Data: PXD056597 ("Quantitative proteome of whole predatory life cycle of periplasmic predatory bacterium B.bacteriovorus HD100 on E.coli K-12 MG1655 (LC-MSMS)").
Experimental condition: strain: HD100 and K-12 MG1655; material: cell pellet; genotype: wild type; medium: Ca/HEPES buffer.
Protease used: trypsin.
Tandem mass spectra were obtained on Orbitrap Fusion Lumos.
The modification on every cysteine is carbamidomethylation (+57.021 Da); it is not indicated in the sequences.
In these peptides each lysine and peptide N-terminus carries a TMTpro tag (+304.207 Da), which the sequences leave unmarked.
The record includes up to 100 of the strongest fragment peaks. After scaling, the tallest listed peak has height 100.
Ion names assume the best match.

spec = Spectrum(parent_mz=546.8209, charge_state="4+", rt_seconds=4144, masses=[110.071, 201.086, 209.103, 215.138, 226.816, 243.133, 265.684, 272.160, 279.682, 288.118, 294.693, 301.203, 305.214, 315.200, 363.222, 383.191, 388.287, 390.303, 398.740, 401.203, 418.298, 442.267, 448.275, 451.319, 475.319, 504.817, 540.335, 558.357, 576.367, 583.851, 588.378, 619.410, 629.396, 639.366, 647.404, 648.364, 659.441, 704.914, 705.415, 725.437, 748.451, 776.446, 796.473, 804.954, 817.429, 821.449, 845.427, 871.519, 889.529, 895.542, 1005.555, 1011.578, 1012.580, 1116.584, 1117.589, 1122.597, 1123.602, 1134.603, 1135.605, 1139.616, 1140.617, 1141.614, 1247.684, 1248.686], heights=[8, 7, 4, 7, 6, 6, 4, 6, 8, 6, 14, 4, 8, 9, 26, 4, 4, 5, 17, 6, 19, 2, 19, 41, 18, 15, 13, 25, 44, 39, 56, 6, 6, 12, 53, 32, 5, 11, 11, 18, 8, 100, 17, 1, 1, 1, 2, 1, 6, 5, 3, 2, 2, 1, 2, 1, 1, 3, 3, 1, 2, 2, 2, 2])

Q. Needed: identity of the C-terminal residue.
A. Lysine, symbol K.

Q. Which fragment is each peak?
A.
- y1, 451.319
- y2, 588.378
- y2++, 294.693
- y3, 725.437
- y3++, 363.222
- y4, 796.473
- y4++, 398.740
- y5, 895.542
- y5++, 448.275
- y6++, 504.817
- y7++, 540.335
- y8++, 583.851
- y10++, 704.914
- y12++, 804.954
- b1, 418.298
- b2, 475.319
- b3, 576.367
- b4, 647.404
- b5, 776.446
- b6, 889.529
- y9-H2O++, 639.366
- b3-H2O, 558.357
- b4-H2O, 629.396
- b6-H2O, 871.519
- a1, 390.303
- a4, 619.410
- a5, 748.451
- internal AE, 201.086
- internal AH, 209.103
- internal EI-CO, 215.138
- internal EI, 243.133
- internal SAL, 272.160
- internal ESA, 288.118
- internal IESA, 401.203
- H immonium, 110.071
- cleaved tag, 305.214
- y10++ iso1, 705.415

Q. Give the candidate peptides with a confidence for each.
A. {"LGTAEIESALVAHHK": "99%"}

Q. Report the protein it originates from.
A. Acetyl-coenzyme A synthetase (acsA, Q6MNF1), residues 524 to 538.